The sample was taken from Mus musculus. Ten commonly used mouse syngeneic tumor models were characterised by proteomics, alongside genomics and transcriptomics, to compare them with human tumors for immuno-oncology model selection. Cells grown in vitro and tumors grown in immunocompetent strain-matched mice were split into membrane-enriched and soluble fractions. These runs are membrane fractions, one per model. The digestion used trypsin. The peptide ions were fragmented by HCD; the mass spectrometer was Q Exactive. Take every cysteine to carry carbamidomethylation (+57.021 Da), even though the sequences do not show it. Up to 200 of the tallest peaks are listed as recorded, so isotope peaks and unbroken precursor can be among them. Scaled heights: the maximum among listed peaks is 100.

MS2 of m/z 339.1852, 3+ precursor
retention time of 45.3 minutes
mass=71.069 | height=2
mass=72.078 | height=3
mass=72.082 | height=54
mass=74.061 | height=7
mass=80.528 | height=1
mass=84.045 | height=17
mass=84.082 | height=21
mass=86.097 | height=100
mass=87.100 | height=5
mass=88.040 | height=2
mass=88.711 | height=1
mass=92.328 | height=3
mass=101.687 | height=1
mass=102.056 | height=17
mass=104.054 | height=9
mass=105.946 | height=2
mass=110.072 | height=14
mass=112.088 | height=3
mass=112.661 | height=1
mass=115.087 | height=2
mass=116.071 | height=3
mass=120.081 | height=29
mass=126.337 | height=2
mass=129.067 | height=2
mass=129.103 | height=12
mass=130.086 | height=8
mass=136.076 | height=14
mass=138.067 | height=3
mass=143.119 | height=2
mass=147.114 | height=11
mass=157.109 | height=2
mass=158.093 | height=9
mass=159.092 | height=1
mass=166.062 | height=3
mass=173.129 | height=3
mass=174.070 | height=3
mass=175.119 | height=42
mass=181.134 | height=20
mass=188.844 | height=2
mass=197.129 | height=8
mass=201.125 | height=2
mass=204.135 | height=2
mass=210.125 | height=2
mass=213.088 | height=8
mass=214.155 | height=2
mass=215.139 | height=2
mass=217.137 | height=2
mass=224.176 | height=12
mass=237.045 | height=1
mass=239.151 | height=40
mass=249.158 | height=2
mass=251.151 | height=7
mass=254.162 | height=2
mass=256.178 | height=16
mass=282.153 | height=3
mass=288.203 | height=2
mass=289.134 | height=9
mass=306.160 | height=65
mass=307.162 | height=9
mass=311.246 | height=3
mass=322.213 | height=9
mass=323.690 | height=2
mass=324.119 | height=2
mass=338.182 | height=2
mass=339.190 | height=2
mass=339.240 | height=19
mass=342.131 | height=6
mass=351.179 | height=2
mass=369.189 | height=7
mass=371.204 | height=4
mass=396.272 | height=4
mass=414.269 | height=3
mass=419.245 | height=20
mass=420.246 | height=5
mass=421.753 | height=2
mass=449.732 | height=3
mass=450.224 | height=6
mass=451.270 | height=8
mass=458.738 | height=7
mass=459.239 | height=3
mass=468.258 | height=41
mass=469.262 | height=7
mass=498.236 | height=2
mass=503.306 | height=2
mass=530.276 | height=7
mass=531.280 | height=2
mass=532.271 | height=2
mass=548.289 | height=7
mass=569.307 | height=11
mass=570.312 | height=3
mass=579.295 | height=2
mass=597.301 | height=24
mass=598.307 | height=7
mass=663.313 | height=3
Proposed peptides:
* VRPDEIMR (confidence 99%)
Elemental formula: C42H74N14O13S; Precursor mass error: +5.6 ppm; Explained intensity: 71%; Bonds covered: 7 of 7; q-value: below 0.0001
Peak labels:
imm. L/I	86.097
y2	306.160
imm. V	72.082
y1	175.119
b4	468.258
b2-NH3	239.151
b2-NH3^2+	120.081
b5	597.301
y3	419.245
imm. E-H2O	84.045
imm. E	102.056
b2	256.178
a5	569.307
y2-NH3	289.134
imm. M	104.054
y1-NH3	158.093
y2 13C	307.162
internal PD	213.088
b4 13C	469.262
b5 13C	598.307
y4-H2O	530.276
y7^2+	458.738
internal RPD	369.189
y4	548.289
y7-NH3^2+	450.224
internal PDE	342.131
imm. L/I 13C	87.100
y3 13C	420.246
y5	663.313
y7-H2O^2+	449.732
a5 13C	570.312
imm. R-NH3	112.088
y7^2+ 13C	459.239
y1-H2O	157.109
internal RPDE	498.236
internal RP	254.162
y4-H2O 13C	531.280
b5-H2O	579.295
imm. D	88.040
internal PDE-H2O	324.119
y3^2+	210.125